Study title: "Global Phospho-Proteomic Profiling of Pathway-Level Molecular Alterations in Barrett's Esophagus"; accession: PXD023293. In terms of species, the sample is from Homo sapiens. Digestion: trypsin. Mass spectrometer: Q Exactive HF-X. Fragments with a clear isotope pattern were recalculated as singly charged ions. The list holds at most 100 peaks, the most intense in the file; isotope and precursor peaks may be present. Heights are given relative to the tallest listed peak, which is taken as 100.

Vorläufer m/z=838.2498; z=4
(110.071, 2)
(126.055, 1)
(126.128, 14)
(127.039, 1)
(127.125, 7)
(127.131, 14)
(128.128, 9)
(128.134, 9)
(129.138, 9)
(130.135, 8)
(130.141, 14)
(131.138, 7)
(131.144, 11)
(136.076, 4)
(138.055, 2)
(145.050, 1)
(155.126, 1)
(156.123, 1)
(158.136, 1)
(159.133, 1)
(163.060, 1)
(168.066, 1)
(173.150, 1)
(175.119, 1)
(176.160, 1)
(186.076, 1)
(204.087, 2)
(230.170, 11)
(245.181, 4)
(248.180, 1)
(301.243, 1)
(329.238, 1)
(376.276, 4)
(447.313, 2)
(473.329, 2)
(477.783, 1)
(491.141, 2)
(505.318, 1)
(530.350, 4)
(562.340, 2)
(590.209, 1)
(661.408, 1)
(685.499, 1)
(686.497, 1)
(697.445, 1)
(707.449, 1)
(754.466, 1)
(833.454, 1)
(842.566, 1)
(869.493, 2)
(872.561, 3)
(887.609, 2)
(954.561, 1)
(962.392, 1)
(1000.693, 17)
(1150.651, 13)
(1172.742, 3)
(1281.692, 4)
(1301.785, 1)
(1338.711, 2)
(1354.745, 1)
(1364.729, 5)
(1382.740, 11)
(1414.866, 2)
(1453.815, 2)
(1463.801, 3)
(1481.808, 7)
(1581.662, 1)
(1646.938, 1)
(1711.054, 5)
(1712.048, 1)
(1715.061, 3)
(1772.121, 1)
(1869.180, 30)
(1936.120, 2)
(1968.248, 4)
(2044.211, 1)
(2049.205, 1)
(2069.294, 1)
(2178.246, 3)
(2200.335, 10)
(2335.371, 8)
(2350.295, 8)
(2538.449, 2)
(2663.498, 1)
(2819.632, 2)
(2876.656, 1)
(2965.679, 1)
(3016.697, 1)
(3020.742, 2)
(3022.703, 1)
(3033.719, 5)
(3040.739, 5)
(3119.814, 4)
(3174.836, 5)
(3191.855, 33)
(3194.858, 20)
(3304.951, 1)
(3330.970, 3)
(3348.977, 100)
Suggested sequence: [TMT6plex]-VK[TMT6plex]GEYDMTVPK[TMT6plex]LEGDLK[TMT6plex]GPK[TMT6plex]
ID confidence: 99%
Modified residues: a TMT 6/10/11-plex tag on the N-terminus, a TMT 6/10/11-plex tag on K2, a TMT 6/10/11-plex tag on K11, a TMT 6/10/11-plex tag on K17 and a TMT 6/10/11-plex tag on K20 | Elemental formula: C138[13C]20H262N29[15N]5O41S | Mass error: -0.1 ppm | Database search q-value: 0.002 | Protein's organism: Homo sapiens | Observed mass: 3348.970 Da | Residues the ladder does not order: K2-E4, Y5-D6, G14-D15
Marked peaks: reporter ion at 126.128, reporter ion at 127.125, reporter ion at 127.131, reporter ion at 128.128, reporter ion at 128.134, reporter ion at 129.138, reporter ion at 130.135, reporter ion at 130.141, reporter ion at 131.138, reporter ion at 131.144, immonium Y at 136.076, intact tag at 230.170, a1 at 301.243, b1 at 329.238, y1 at 376.276, y2 at 473.329, y3 at 530.350, PK[TMT6plex]LE internal at 697.445, PK[TMT6plex]LEG internal at 754.466, PK[TMT6plex]LEGD internal at 869.493, b4 at 872.561, y4 at 887.609, y5 at 1000.693, b6 at 1150.651, y7 at 1172.742, b7 at 1281.692, y8 at 1301.785, a8 at 1354.745, b8-H2O at 1364.729, b8 at 1382.740, y9 at 1414.866, a9 at 1453.815, b9-H2O at 1463.801, b9 at 1481.808, y10 at 1772.121, y11 at 1869.180, b11 at 1936.120, y12 at 1968.248, b12 at 2049.205, y13 at 2069.294, b13 at 2178.246, y14 at 2200.335, b15 at 2350.295